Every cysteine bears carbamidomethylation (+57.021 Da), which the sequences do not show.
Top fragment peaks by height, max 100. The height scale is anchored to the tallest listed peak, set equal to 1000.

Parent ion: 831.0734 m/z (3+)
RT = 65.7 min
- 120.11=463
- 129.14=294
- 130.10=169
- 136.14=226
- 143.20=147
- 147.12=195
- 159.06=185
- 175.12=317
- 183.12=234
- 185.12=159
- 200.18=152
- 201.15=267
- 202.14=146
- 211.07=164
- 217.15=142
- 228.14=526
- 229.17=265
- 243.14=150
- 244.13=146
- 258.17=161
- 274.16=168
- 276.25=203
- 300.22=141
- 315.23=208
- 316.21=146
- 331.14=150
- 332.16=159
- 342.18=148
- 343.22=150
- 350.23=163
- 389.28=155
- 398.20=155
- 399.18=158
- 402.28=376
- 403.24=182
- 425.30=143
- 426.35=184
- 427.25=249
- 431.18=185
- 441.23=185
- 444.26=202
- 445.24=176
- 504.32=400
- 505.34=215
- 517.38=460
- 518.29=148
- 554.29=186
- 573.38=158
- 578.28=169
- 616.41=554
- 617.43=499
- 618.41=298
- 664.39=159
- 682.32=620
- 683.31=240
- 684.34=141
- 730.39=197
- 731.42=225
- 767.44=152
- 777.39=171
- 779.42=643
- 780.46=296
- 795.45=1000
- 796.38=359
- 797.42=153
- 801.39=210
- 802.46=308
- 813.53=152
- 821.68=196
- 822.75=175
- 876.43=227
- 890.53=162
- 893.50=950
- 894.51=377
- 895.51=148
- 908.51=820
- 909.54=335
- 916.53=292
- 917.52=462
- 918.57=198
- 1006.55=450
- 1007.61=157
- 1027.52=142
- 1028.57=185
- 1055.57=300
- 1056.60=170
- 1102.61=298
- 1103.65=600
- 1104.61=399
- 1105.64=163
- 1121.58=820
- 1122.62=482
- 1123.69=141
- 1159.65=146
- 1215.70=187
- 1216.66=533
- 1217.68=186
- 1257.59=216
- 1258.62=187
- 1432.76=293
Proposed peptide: ADHTEQIIFSDIDLNYVDQVR, 0.99
Theoretical neutral mass: 2490.2027 Da
Precursor error: -1.7 ppm
Matched intensity: 46%
Cleavages seen: 16 of 20
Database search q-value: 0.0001
Protein match: omega-amidase (A0A913WRT9)
Protein's organism: Exaiptasia diaphana
Labelled peaks:
795.45 b7
893.50 y7
908.51 b8
1121.58 y9
779.42 y6
682.32 b6
616.41 y5
1122.62 y9 13C
120.11 F immonium
517.38 y4
1006.55 y8
894.51 y7 13C
402.28 y3
796.38 b7 13C
909.54 b8 13C
175.12 y1
1055.57 b9
780.46 y6 13C
683.31 b6 13C
876.43 y7-NH3
136.14 Y immonium
1257.59 b11
1258.62 b11 13C
554.29 b5
159.06 a2
777.39 b7-H2O
1056.60 b9 13C
274.16 y2
1007.61 y8 13C
398.20 b7++
767.44 a7
518.29 y4 13C
425.30 b4
1027.52 a9

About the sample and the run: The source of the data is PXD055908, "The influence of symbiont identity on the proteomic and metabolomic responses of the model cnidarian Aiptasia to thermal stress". The biological source of the sample is Exaiptasia diaphana. The study asks how the identity of the dinoflagellate symbiont (native Breviolum minutum versus non-native Symbiodinium microadriaticum or Durusdinium trenchii) shapes the host proteome and metabolome response of the anemone Aiptasia to heat stress. Inoculated anemones were kept at control temperature or ramped to 32 °C, with 5 replicate jars per symbiont and temperature, and the host fraction was analysed. Host fraction separated from symbionts by centrifugation, freeze-dried; proteins from metabolite-extraction pellet by filter-aided prep (SDC, reduction, alkylation, trypsin), C18 desalting; nanoLC C18 gradient, Orbitrap Fusion Lumos DDA top-20 HCD, ion-trap MS2. Experimental condition: material: host tissue fraction (symbionts removed). Enzyme: trypsin. Acquired on Orbitrap Fusion Lumos with HCD. The fragment scans are low resolution (about ±0.5 m/z).